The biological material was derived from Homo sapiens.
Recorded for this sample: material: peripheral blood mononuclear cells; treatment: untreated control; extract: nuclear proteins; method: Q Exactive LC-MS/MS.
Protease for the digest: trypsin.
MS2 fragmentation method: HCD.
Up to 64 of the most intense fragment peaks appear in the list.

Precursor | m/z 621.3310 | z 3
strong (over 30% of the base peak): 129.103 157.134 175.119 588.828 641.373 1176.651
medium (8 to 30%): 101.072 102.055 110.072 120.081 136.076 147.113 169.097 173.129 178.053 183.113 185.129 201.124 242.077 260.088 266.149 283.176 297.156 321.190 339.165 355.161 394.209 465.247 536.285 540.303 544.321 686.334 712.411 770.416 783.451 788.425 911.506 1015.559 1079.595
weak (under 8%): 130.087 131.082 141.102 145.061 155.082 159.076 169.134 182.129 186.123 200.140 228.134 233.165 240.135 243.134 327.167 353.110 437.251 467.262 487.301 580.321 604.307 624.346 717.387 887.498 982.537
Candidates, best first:
1) LAN[+0.9840]GSLEPPAQAAPGPSKR 99%
Mods: deamidation on N3 | Molecular formula: C80H132N24O27 | Monoisotopic mass: 1860.9694 Da | Precursor mass error: +1.0 ppm | Cleavages seen: 11 of 18 | Order not fixed by the main ion series: L1-A2, N3-E7, P16-K18
Annotated peaks:
imm Q	101.072
imm E	102.055
int. PA-CO	141.102
int. GS	145.061
int. PG	155.082
a2	157.134
int. PA	169.097
int. SL-CO	173.129
y1	175.119
int. SL-H2O	183.113
b2	185.129
int. SL	201.124
int. AAP	240.135
int. N[+0.9840]GS-H2O	242.077
int. LE	243.134
int. N[+0.9840]GS	260.088
int. PPA	266.149
int. PAQ	297.156
y6^2	321.190
b4-H2O	339.165
int. PPAQ	394.209
int. PPAQA	465.247
int. PGPSK	467.262
y4	487.301
int. PPAQAA	536.285
y11^2	540.303
y5	544.321
y12-NH3^2	580.321
y12^2	588.828
y6-NH3	624.346
y6	641.373
b7	686.334
y7	712.411
y8	783.451
y9	911.506
y10	982.537
y11	1079.595
y12	1176.651